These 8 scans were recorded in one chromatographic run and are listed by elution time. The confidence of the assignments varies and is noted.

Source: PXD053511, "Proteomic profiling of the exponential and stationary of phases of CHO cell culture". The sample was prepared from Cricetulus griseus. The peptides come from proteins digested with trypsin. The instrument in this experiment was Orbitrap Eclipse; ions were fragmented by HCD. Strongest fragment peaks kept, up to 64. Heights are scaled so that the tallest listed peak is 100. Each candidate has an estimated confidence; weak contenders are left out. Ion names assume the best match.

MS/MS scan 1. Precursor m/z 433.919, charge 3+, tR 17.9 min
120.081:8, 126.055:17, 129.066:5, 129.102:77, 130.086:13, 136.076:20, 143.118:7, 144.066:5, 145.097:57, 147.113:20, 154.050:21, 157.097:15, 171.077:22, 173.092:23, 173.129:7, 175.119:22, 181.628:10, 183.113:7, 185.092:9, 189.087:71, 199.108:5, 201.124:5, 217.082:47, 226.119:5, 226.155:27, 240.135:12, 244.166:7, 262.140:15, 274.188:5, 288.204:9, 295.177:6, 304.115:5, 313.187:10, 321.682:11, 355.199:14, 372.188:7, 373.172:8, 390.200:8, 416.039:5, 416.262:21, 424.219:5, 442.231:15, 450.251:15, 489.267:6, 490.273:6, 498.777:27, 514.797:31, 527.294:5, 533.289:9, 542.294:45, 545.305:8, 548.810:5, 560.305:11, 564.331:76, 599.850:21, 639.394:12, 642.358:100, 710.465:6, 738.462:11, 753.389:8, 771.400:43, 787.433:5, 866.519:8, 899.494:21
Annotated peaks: no ion series assigned
Top hit: no peptide assigned
A peptide near this m/z would explain some peaks: SESPKEPEQLR, charge 3, m/z 433.89; its peaks: y1 at 175.119 | b2 at 217.082 | y2 at 288.204 | b3 at 304.115 | y3 at 416.262 | y4 at 545.305 | y5 at 642.358 | y6 at 771.400 | y7 at 899.494

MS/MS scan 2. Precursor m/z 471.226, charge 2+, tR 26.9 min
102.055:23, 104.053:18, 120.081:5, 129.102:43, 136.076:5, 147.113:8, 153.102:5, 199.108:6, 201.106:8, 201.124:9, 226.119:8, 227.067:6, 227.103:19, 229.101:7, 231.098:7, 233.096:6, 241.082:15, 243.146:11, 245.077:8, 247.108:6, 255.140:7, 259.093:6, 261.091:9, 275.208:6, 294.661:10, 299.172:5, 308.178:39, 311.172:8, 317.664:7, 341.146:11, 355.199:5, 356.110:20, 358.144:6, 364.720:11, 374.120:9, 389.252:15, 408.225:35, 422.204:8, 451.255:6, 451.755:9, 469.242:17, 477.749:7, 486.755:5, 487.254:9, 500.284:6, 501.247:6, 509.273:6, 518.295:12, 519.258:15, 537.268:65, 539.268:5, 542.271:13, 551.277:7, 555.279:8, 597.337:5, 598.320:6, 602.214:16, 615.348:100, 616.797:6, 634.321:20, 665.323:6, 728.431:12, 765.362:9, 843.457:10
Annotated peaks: no ion series assigned
Top hit: unassigned
A peptide near this m/z would explain some peaks: EAKPEPMEEDLPENKK, charge 4, m/z 471.73; its peaks: y1 at 147.113 | y2 at 275.208 | y3 at 389.252 | y4 at 518.295 | b5 at 555.279 | y5 at 615.348 | y6 at 728.431 | y7 at 843.457

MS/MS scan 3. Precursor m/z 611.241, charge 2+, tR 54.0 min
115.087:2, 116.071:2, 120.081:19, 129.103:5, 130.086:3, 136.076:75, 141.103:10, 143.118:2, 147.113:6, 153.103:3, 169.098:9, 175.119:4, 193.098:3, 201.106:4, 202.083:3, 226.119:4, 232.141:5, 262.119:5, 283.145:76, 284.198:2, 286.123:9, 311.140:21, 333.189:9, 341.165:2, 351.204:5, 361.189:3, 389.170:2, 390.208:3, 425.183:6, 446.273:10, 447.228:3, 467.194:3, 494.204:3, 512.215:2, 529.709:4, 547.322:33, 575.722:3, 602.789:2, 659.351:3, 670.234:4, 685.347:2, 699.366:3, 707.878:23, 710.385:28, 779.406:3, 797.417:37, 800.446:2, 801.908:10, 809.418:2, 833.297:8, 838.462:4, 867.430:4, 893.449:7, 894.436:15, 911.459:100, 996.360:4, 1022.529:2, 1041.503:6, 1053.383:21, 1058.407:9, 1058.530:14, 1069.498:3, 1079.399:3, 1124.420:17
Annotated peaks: no ion series assigned
Top hit: unassigned
A peptide near this m/z would explain some peaks: YFNSYTLTGR, charge 2, m/z 611.30; its peaks: y1 at 175.119 | y2 at 232.141 | b2 at 311.140 | y3 at 333.189 | b3 at 425.183 | y4 at 446.273 | b4 at 512.215 | y5 at 547.322 | y6 at 710.385 | y7 at 797.417 | y8 at 911.459 | y9 at 1058.530

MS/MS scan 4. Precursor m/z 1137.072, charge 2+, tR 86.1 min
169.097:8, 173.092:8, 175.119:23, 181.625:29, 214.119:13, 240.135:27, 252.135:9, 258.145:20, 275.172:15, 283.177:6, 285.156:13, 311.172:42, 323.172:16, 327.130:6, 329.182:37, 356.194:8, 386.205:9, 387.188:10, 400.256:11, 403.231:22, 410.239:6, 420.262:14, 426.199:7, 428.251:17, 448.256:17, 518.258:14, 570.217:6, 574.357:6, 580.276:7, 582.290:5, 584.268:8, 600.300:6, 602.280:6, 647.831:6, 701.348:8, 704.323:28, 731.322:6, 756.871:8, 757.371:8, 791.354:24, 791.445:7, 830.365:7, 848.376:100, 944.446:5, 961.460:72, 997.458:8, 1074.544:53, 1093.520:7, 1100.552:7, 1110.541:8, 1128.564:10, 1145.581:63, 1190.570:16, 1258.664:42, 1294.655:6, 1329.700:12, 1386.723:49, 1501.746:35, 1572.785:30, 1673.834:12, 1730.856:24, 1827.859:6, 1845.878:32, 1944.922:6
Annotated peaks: internal TA at 173.092 | b3-H2O at 240.135 | b3 at 258.145 | y3 at 275.172 | b4-H2O at 311.172 | b4 at 329.182 | internal NGAL at 356.194 | y4-NH3 at 386.205 | internal TAVD at 387.188 | a5 at 400.256 | y4 at 403.231 | b5-H2O at 410.239 | b5 at 428.251 | y5 at 518.258 | b7-H2O at 582.290 | b7 at 600.300 | b8 at 701.348 | y7 at 704.323 | y8 at 791.354 | y9-H2O at 830.365 | y9 at 848.376 | y10 at 961.460 | b12-NH3 at 997.458 | y11 at 1074.544 | b13-NH3 at 1110.541 | y12-NH3 at 1128.564 | y12 at 1145.581 | y13 at 1258.664 | b15-NH3 at 1294.655 | y14 at 1329.700 | y15 at 1386.723 | y20-NH3 at 1827.859
Top hit: GVTAVDGTANGALALLGSGEDQGAK via the M+1 peak, 90%

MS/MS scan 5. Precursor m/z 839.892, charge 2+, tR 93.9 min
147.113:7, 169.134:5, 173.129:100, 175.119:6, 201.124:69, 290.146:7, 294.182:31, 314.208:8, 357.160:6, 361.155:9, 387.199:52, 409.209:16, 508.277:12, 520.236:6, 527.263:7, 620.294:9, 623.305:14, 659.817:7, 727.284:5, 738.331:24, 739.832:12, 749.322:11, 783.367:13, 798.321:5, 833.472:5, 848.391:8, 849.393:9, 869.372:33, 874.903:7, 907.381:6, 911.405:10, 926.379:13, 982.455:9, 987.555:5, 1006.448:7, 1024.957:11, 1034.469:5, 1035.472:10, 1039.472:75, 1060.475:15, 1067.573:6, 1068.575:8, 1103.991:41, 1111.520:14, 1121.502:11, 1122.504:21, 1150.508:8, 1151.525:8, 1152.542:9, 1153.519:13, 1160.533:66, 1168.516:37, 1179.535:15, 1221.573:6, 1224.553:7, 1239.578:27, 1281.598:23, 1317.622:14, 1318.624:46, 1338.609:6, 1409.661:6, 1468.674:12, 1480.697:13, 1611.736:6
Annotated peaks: a2 at 173.129 | y1 at 175.119 | b2 at 201.124 | y2 at 290.146 | internal C[Carbamidomethyl]PV at 357.160 | b3 at 361.155 | y6 at 749.322 | y7 at 848.391 | y7 iso1 at 849.393 | y8 at 1034.469 | y8 iso1 at 1035.472 | y9 at 1121.502 | y9 iso1 at 1122.504 | y11 at 1317.622 | y11 iso1 at 1318.624
Top hit: SLC[Carbamidomethyl]PVSWVSAWDDR via the M+1 peak, 90%
Looks chimeric with: TVLSANADHMAQIEGLMDDVDFK, charge 3, m/z 840.73; its peaks: y1 at 147.113 | y2 at 294.182 | b3 at 314.208 | y3 at 409.209 | y4 at 508.277 | y5 at 623.305 | y6 at 738.331 | y7 at 869.372 | y8 at 982.455 | y9 at 1039.472 | b11 at 1111.520 | y10 at 1168.516 | b12 at 1239.578 | y11 at 1281.598 | y12 at 1409.661 | y13 at 1480.697 | y14 at 1611.736

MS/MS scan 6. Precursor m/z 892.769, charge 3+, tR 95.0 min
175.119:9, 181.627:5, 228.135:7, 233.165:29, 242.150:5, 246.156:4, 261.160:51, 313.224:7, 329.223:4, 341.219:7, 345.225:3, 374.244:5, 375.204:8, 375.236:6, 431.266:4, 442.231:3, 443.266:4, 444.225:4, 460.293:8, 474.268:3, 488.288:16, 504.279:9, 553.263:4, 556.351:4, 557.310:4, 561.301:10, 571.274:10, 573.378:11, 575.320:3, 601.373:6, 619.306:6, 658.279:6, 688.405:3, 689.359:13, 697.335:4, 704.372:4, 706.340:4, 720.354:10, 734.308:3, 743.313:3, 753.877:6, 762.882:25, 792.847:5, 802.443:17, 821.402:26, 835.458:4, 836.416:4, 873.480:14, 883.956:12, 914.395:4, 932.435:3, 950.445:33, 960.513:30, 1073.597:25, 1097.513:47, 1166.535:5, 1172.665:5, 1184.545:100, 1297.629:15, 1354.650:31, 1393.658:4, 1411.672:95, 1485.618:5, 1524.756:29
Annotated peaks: no ion series assigned
Top hit: unassigned
A peptide near this m/z would explain some peaks: LFIGGLSFETTDESLR, charge 2, m/z 892.96; its peaks: y1 at 175.119 | b2 at 261.160 | b3 at 374.244 | y3 at 375.236 | b4 at 431.266 | b5 at 488.288 | y4 at 504.279 | b6 at 601.373 | y5 at 619.306 | b7 at 688.405 | y6 at 720.354 | y7 at 821.402 | y8 at 950.445 | y9 at 1097.513 | y10 at 1184.545 | y11 at 1297.629 | y12 at 1354.650 | y13 at 1411.672 | y14 at 1524.756

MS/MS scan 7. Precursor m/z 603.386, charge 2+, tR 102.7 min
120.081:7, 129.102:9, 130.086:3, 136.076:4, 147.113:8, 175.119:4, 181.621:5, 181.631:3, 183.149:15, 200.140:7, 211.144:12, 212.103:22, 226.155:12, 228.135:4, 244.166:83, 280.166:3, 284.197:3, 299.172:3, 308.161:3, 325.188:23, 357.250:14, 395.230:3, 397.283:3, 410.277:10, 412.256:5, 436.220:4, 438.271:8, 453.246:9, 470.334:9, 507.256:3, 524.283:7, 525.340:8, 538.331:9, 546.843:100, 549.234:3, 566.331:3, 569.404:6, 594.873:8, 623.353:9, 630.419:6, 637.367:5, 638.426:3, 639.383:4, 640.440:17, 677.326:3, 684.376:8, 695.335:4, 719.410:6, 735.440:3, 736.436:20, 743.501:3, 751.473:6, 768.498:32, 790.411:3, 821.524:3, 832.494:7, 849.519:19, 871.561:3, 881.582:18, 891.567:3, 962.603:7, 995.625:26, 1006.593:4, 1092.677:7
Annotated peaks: no ion series assigned
Top hit: unassigned

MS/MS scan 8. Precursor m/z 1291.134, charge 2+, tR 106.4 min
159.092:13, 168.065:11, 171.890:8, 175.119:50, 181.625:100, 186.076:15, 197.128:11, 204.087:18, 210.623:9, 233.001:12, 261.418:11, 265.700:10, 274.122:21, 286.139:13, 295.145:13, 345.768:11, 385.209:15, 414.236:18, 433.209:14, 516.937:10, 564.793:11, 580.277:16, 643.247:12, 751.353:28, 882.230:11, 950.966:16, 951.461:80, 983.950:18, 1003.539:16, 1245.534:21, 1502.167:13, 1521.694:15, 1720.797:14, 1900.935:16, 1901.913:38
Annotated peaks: no ion series assigned
Top hit: unknown